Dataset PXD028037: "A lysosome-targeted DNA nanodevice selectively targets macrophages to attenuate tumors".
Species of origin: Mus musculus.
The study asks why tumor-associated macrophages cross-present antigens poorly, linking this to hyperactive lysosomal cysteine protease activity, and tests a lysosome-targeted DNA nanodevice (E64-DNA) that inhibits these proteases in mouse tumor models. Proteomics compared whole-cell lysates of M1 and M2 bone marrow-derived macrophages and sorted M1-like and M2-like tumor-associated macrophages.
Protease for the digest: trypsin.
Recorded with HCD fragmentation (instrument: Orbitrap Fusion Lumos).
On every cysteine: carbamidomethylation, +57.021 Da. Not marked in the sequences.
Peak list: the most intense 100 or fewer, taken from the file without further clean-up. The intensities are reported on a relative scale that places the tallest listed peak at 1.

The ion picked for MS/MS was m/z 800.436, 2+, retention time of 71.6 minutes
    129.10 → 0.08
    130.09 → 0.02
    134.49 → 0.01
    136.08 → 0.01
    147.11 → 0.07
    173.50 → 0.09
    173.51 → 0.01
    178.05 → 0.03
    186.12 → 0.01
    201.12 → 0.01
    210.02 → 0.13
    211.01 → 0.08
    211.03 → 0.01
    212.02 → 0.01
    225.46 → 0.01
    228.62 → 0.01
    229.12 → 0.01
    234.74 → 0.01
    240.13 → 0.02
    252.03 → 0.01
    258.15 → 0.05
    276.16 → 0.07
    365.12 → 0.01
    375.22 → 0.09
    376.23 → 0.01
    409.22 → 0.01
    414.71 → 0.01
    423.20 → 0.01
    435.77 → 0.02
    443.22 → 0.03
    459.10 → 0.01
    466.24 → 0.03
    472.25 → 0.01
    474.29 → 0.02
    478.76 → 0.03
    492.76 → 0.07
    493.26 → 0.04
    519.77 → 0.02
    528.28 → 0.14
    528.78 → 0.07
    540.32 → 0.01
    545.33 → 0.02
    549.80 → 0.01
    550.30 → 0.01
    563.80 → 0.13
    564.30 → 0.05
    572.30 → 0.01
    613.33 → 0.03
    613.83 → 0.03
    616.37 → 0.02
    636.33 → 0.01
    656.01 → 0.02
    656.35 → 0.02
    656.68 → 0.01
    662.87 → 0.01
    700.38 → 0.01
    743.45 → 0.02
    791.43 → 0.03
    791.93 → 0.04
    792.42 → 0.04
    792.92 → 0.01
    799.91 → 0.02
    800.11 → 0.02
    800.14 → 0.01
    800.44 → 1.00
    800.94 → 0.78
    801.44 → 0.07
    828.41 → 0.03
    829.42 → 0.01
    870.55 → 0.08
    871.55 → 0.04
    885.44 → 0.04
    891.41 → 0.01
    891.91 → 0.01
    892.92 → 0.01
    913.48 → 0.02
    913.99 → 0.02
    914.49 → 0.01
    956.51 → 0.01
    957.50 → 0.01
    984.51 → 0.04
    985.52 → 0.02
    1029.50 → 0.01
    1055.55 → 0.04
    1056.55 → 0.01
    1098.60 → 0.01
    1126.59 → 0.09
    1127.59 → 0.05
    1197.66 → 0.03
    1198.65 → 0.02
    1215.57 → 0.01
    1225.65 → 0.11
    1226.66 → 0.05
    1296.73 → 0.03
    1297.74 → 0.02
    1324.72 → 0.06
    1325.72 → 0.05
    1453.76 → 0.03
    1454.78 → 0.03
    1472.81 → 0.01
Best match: RAAQLCGAGVAAVVEK - almost certain, 99%
Modifications: only the fixed ones; Molecular formula: C67H118N22O21S; Bonds covered: 9 of 15; From protein: Hexokinase-3 (Hk3, Q3TRM8); Residues: 834-849; Precursor neutral mass: 1598.857 Da
Matched peaks: 800.44 [precursor(2+)], 800.94 [precursor(2+) 13C], 528.28 [b11(2+)], 563.80 [b12(2+)], 1225.65 [b13], 1126.59 [b12], 375.22 [y3], 129.10 [y1-18], 801.44 [precursor(2+) 13C2], 276.16 [y2], 147.11 [y1], 492.76 [b10(2+)], 528.78 [b11(2+) 13C], 1324.72 [b14], 258.15 [y2-18], 1226.66 [b13 13C], 1127.59 [b12 13C], 564.30 [b12(2+) 13C], 1325.72 [b14 13C], 791.93 [precursor-17(2+)], 885.44 [b9], 493.26 [b10(2+) 13C], 792.42 [precursor-17(2+) 13C], 984.51 [b10], 1055.55 [b11], 613.33 [b13(2+)], 1296.73 [a14], 828.41 [b8], 1197.66 [a13], 613.83 [b13(2+) 13C], 1453.76 [b15], 791.43 [precursor-18(2+)], 443.22 [b9(2+)], 474.29 [y4], 130.09 [y1-17], 1198.65 [a13 13C], 519.77 [b11-17(2+)], 1297.74 [a14 13C], 985.52 [b10 13C], 545.33 [y5], 616.37 [y6], 1098.60 [a12], 376.23 [y3 13C], 1056.55 [b11 13C], 662.87 [b14(2+)], 792.92 [precursor-17(2+) 13C2], 829.42 [b8 13C], 540.32 [b5], 414.71 [b8(2+)]